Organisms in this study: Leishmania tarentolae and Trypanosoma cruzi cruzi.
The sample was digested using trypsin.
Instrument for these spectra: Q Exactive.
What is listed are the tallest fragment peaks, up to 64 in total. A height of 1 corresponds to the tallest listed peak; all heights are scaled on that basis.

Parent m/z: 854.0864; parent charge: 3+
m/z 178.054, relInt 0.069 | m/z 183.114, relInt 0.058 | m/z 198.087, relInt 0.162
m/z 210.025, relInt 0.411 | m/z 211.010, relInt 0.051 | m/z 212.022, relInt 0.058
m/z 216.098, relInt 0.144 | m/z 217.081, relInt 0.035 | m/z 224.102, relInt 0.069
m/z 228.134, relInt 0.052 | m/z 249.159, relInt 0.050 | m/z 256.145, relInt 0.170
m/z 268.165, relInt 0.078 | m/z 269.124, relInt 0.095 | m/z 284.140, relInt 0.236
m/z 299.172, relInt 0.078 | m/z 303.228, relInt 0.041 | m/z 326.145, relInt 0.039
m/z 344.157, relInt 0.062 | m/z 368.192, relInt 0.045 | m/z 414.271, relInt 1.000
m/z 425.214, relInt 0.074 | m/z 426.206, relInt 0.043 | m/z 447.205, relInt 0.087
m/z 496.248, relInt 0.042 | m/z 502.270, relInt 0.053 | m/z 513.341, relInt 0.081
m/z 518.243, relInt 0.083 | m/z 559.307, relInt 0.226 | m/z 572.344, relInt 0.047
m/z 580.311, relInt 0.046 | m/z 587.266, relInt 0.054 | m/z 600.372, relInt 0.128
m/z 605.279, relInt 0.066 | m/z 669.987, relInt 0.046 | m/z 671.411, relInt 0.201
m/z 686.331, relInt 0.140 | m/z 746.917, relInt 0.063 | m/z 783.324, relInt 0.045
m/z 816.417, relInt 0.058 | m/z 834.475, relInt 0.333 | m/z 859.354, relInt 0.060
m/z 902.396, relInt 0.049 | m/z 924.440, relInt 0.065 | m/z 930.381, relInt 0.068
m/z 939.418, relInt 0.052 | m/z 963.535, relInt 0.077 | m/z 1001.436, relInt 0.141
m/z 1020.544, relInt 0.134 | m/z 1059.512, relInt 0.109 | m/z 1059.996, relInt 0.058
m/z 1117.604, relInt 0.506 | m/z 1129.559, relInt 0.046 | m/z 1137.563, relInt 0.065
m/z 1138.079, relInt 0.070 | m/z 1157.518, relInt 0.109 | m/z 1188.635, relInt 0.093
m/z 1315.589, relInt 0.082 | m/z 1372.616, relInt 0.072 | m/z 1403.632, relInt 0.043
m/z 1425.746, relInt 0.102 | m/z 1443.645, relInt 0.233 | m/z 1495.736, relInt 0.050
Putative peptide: GASAGVAAQHSQC[Carbamidomethyl]FAPWYASVPGLK
Estimated probability: 0.99
Other contenders: none found
Modifications: carbamidomethylation on C13; Explained intensity: 66%; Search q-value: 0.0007; Neutral mass: 2559.237 Da
Matched peaks: 414.271 y4, 1117.604 y10, 834.475 y8, 284.140 PW internal, 1443.645 b15, 559.307 y10 2+, 671.411 y7, 256.145 PW-CO internal, 198.087 b3-H2O, 216.098 b3, 1020.544 y9, 600.372 y6, 1059.512 y19 2+, 269.124 b4-H2O, 1188.635 y11, 447.205 PWY internal, 518.243 APWY internal, 513.341 y5, 268.165 PGL internal, 299.172 AGVA internal, 425.214 b6-H2O, 1372.616 b14, 924.440 y16 2+, 1137.563 y21 2+, 344.157 b5, 502.270 y9-NH3 2+, 228.134 AGV internal, 1495.736 y13, 496.248 b7-H2O, 326.145 b5-H2O